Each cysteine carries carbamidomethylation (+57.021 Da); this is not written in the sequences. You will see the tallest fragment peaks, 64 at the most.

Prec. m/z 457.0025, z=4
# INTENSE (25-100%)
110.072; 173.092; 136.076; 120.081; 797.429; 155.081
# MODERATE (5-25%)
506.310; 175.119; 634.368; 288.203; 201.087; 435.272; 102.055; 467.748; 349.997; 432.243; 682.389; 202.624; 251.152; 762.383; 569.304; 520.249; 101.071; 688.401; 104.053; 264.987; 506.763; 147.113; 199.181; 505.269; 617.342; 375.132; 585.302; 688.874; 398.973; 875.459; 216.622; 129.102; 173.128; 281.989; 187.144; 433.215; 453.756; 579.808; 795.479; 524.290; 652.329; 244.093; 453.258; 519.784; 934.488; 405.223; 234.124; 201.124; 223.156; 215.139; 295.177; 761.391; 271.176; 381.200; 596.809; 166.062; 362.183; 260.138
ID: LLTKAEMDQILHGLDK (90%)
Elemental formula: C80H137N21O25S
Theoretical neutral mass: 1823.9815 Da
Intensity explained: 32%
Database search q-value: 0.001
From protein: Argininosuccinate lyase (ASL, P04424)
Protein's organism: Homo sapiens
Specificity: one end was not made by the enzyme
Explained peaks: Imm-Q 101.07; Imm-E 102.06; Imm-M 104.05; Imm-H 110.07; y1-H2O 129.10; y1 147.11; a2 199.18; internal MDQ 375.13; y4 432.24; y8-H2O^2 453.26; y8-NH3^2 453.76; b9-H2O^2 506.76; y9^2 519.78; y5 569.30; y10^2 585.30; y6 682.39; b12-NH3^2 688.87; y7 795.48

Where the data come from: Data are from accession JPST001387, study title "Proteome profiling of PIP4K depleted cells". The sample analysed here came from Homo sapiens. Recorded for this sample: strain: U2OS; material: cells. Proteins were proteolysed with trypsin. The peptides were measured on Q Exactive.